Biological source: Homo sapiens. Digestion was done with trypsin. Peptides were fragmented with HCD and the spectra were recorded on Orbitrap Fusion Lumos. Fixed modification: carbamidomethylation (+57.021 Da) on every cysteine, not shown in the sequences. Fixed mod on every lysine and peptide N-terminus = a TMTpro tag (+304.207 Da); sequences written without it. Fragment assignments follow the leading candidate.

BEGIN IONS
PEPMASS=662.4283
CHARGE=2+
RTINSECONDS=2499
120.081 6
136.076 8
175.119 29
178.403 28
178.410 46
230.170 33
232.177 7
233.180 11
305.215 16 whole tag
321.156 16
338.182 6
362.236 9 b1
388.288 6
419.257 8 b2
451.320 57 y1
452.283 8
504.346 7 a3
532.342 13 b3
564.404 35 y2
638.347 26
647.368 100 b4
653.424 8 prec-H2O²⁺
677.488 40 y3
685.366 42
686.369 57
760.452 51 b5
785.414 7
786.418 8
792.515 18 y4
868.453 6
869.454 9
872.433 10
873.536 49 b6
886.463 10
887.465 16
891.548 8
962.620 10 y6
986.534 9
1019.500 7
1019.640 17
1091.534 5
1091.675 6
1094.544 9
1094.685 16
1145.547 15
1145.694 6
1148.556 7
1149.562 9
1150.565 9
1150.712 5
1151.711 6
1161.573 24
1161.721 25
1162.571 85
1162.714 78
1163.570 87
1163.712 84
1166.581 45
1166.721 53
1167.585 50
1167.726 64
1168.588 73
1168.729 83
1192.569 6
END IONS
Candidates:
1. GGLDIIK: highly likely, 90%
2. GGLDILK: less likely, 5%
The sequence fits with Ile and with Leu.
Modifications: only the fixed ones
Formula: C48[13C]14H108N10[15N]4O16
Monoisotopic mass: 1322.8419 Da
Residues the ladder does not order: none
Likely interfering peptide: FADFTVYR (2+), giving 175.119 [y1]; 338.182 [y2]; 638.347 [b3]; 685.366 [y5]; 785.414 [b4]; 886.463 [b5]